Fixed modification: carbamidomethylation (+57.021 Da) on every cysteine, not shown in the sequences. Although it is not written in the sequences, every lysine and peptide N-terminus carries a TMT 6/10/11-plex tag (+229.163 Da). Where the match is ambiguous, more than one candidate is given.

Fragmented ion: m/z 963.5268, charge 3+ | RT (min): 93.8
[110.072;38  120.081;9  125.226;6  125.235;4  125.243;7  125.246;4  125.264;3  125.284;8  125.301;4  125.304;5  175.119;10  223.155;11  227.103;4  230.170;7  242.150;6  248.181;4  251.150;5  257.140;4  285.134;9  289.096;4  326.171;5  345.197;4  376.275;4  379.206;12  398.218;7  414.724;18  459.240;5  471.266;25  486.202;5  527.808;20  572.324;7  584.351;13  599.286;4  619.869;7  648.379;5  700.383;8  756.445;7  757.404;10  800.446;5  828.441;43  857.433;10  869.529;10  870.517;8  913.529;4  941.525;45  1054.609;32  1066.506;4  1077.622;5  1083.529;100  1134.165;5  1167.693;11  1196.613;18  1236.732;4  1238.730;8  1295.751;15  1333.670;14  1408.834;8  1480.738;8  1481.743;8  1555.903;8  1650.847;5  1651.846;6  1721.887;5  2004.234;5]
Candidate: DNLQGALLLAGLFHIPEVCLYFR
Probability correct: 99%
Also possible: none
Calculated mass: 2887.5621 Da
Error: -1.2 ppm
Neutral mass: 2887.559 Da
Order taken from the database: P16-E17, V18-F22
Assignments:
110.072: Imm-H
120.081: Imm-F
175.119: y1
223.155: HI-CO internal
227.103: PE internal
230.170: cleaved tag
242.150: LQ internal
251.150: HI internal
257.140: FH-CO internal
285.134: FH internal
326.171: PEV internal
345.197: b1
398.218: LFH internal
459.240: b2
486.202: PEVC internal
572.324: b3
599.286: PEVCL internal
700.383: b4
757.404: b5
800.446: a6
828.441: b6
857.433: y6
913.529: a7
941.525: b7
1054.609: b8
1066.506: y8-NH3
1083.529: y8
1167.693: b9
1196.613: y9
1238.730: b10
1295.751: b11
1333.670: y10
1408.834: b12
1480.738: y11
1481.743: y11 iso1
1555.903: b13
1650.847: y13
1651.846: y13 iso1
1721.887: y14

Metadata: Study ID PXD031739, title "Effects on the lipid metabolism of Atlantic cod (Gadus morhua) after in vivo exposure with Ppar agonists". Derived from Gadus morhua. The sample: material: liver. Proteolysis was carried out with trypsin. The instrument was Q Exactive, and the fragmentation method was HCD.